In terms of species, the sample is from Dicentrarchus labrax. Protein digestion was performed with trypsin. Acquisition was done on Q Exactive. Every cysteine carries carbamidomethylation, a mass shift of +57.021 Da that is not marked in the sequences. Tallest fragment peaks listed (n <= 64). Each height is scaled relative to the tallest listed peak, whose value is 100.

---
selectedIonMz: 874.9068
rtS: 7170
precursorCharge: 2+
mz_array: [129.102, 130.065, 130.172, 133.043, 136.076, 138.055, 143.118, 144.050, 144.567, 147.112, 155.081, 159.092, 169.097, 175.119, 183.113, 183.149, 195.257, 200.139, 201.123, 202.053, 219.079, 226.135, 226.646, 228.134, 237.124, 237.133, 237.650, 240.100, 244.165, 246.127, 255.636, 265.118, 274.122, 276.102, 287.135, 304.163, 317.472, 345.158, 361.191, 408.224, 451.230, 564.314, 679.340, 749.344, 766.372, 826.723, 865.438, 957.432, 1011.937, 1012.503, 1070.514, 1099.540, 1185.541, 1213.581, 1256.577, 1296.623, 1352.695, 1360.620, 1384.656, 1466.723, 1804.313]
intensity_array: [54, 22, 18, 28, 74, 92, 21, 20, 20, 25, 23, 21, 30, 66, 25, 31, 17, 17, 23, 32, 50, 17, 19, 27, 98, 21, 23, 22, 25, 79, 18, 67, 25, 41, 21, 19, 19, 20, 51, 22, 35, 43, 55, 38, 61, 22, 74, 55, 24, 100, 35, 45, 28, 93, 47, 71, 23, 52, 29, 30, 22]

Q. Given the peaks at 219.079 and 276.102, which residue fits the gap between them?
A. The peaks are 57.023 apart, matching glycine (G) with residue mass 57.021.

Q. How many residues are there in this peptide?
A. Length: 15 residues.

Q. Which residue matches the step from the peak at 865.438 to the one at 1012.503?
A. The gap equals 147.065 and corresponds to phenylalanine (F), which has a residue mass of 147.068.

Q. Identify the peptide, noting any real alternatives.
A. AM[Oxidation]GIM[Oxidation]NSFVSDIFER
Probability correct: 0.99

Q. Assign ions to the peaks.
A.
155.081	b(2)-CH4SO
175.119	y(1)
219.079	b(2)
276.102	b(3)
287.135	y(2)-NH3
304.163	y(2)
451.230	y(3)
564.314	y(4)
679.340	y(5)
749.344	y(6)-NH3
766.372	y(6)
865.438	y(7)
1012.503	y(8)
1099.540	y(9)
1213.581	y(10)
1296.623	y(11)-CH4SO
1360.620	y(11)
1466.723	y(13)-CH4SO

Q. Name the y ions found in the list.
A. y1, y2, y3, y4, y5, y6, y7, y8, y9, y10 and y11.

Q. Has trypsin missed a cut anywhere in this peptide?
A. It has none.